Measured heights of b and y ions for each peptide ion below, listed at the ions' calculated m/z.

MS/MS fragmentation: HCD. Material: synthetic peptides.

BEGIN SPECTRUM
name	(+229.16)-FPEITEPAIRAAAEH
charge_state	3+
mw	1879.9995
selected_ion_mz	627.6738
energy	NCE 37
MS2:
156.077;1000 <y1>
285.119;40 <y2>
356.156;30 <y3>
377.239;540 <b1>
427.194;20 <y4>
468.257;300 <y9^2>
474.291;20 <b2>
498.231;20 <y5>
532.778;10 <y10^2>
583.302;10 <y11^2>
603.334;550 <b3>
639.844;10 <y12^2>
654.332;20 <y6>
692.395;30 <b10^2>
716.418;190 <b4>
727.914;10 <b11^2>
752.891;20 <y14^2>
763.432;60 <b12^2>
767.416;30 <y7>
798.951;80 <b13^2>
817.466;100 <b5>
838.453;40 <y8>
863.472;260 <b14^2>
935.506;300 <y9>
946.508;120 <b6>
1064.548;40 <y10>
1114.598;10 <b8>
1165.596;60 <y11>
1278.680;10 <y12>
END SPECTRUM

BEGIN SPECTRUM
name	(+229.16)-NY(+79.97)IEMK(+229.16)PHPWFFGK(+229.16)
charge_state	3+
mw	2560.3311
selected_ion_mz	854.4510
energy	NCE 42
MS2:
344.213;430 <b1>
376.276;540 <y1>
433.297;800 <y2>
580.366;880 <y3>
587.243;390 <b2>
659.338;580 <b6^2>
700.327;210 <b3>
727.434;830 <y4>
776.393;210 <b8^2>
829.369;480 <b4>
913.513;330 <y5>
960.410;260 <b5>
991.494;40 <b11^2>
1010.566;1000 <y6>
1244.678;120 <y8>
1317.668;50 <b6>
END SPECTRUM

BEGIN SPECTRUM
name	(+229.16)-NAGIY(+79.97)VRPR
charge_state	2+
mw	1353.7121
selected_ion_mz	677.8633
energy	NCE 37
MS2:
175.119;220 <y1>
272.172;640 <y2>
344.213;1000 <b1>
415.250;510 <b2>
428.273;60 <y3>
472.272;290 <b3>
506.260;30 <y8^2>
527.341;60 <y4>
542.281;340 <b7^2>
585.356;320 <b4>
590.807;210 <b8^2>
770.371;150 <y5>
828.385;130 <b5>
883.455;50 <y6>
927.454;100 <b6>
940.476;250 <y7>
1011.514;220 <y8>
1083.555;100 <b7>
END SPECTRUM

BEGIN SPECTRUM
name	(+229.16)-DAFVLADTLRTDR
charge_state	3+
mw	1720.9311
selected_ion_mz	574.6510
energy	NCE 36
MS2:
175.119;570 <y1>
290.146;40 <y2>
330.693;40 <y5^2>
345.197;170 <b1>
381.217;1000 <y6^2>
391.194;100 <y3>
416.234;180 <b2>
438.730;70 <y7^2>
474.249;20 <y8^2>
530.791;40 <y9^2>
563.303;550 <b3>
580.325;40 <y10^2>
653.859;50 <y11^2>
660.379;20 <y5>
662.371;580 <b4>
666.380;20 <b10^2>
689.378;130 <y12^2>
716.904;20 <b11^2>
761.426;20 <y6>
774.417;300 <b12^2>
846.492;50 <b6>
961.519;210 <b7>
END SPECTRUM

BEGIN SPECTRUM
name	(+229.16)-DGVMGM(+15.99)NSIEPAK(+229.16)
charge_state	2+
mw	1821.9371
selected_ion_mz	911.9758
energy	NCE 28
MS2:
345.197;840 <b1>
376.276;240 <y1>
402.219;40 <b2>
447.313;40 <y2>
501.287;210 <b3>
544.366;1000 <y3>
632.328;180 <b4>
673.408;240 <y4>
689.349;40 <b5>
786.492;60 <y5>
836.384;60 <b6>
873.524;110 <y6>
950.427;40 <b7>
987.567;110 <y7>
1037.459;40 <b8>
1150.543;70 <b9>
1191.624;80 <y9>
1279.586;310 <b10>
1322.665;60 <y10>
1478.754;210 <y12>
END SPECTRUM

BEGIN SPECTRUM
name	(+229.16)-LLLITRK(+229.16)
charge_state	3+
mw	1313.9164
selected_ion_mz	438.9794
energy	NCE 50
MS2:
343.254;1000 <b1>
376.276;280 <y1>
456.338;820 <b2>
569.422;260 <b3>
682.506;20 <b4>
746.509;10 <y4>
859.593;10 <y5>
END SPECTRUM

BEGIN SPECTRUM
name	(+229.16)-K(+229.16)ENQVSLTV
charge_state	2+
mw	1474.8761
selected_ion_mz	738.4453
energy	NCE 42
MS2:
118.086;30 <y1>
219.134;180 <y2>
479.790;1000 <b4^2>
529.324;450 <b5^2>
572.840;470 <b6^2>
587.428;50 <b1>
629.382;40 <b7^2>
716.471;20 <b2>
830.514;50 <b3>
958.572;70 <b4>
1057.641;20 <b5>
1144.673;20 <b6>
END SPECTRUM